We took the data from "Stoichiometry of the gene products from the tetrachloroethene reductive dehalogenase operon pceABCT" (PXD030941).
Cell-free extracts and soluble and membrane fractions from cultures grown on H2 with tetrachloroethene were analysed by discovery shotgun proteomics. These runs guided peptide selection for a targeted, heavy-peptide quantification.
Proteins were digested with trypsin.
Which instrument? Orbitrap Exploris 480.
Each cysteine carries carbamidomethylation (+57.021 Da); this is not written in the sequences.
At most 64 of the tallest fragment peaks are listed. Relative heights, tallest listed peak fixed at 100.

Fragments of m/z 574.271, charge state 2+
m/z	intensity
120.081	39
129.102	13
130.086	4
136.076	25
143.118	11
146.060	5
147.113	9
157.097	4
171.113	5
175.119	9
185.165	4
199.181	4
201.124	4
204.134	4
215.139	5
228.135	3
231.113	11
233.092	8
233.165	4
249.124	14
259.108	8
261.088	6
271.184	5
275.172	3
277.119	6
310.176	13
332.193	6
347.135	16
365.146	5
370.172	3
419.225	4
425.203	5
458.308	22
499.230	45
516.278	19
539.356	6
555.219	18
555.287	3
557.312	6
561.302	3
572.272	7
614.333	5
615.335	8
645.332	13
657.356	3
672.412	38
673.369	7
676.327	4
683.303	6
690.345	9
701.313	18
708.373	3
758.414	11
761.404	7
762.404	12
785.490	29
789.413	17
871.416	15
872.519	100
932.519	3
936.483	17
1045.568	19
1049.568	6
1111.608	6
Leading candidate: EFGLEFDYK
Probability correct: 99%
Elemental formula: C55H74N10O17
Calculated monoisotopic mass: 1146.5233 Da
Intensity explained: 24%
Cleavages seen: 6 of 8
Stretches of unproven order: E1-F2, G3-L4
Marked peaks:
ion	m/z
imm(F)	120.08
y1-18	129.10
y1-17	130.09
imm(Y)	136.08
y1	147.11
a2	249.12
b2-18	259.11
b2	277.12
y2	310.18
y3	425.20
y4	572.27
y5-18	683.30
y5	701.31
y7	871.42